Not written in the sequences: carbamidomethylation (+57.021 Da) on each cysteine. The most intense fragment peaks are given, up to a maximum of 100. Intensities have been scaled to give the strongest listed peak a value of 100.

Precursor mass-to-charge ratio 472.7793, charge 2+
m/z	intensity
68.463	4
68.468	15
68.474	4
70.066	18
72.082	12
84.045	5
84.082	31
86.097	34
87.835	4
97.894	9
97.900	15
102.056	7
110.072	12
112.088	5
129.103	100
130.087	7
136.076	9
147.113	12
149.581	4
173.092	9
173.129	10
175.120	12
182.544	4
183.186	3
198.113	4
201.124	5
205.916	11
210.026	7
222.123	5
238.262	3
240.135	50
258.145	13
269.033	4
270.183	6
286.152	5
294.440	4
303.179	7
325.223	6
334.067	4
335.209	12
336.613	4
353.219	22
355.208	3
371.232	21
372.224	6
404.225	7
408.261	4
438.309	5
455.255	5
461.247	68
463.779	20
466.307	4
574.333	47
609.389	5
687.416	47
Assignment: EKLLGTGAR (prob. 0.99)
Molecular formula: C40H73N13O13
Calculated monoisotopic mass: 943.5451 Da
Explained intensity: 56%
Cleavages seen: 7 of 8
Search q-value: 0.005
Observed mass: 943.544 Da
Residues the ladder does not order: G7-A8
Peak labels: 84.045 immonium E-H2O | 84.082 immonium K-NH3 | 86.097 immonium L/I | 102.056 a(1) | 112.088 immonium R-NH3 | 175.120 y(1) | 222.123 y(5)-H2O²⁺ | 240.135 b(2)-H2O | 258.145 b(2) | 286.152 y(3)-NH3 | 303.179 y(3) | 335.209 y(7)-H2O²⁺ | 353.219 b(3)-H2O | 371.232 b(3) | 404.225 y(4) | 408.261 y(8)²⁺ | 461.247 y(5) | 463.779 precursor-H2O²⁺ | 466.307 b(4)-H2O | 574.333 y(6) | 687.416 y(7)

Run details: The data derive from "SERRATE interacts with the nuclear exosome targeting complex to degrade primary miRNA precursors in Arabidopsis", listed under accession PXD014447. Sample species: Arabidopsis thaliana. Co-immunoprecipitation with tagged NEXT complex subunits (ZCCHC8A, ZCCHC8B, RBM7) and SERRATE from Arabidopsis flowers was used to identify interaction partners, compared with control IPs in wild-type Col-0. The study tests whether SERRATE recruits the nuclear exosome targeting complex to degrade primary miRNA precursors. Digested with trypsin. MS/MS acquired on Q Exactive.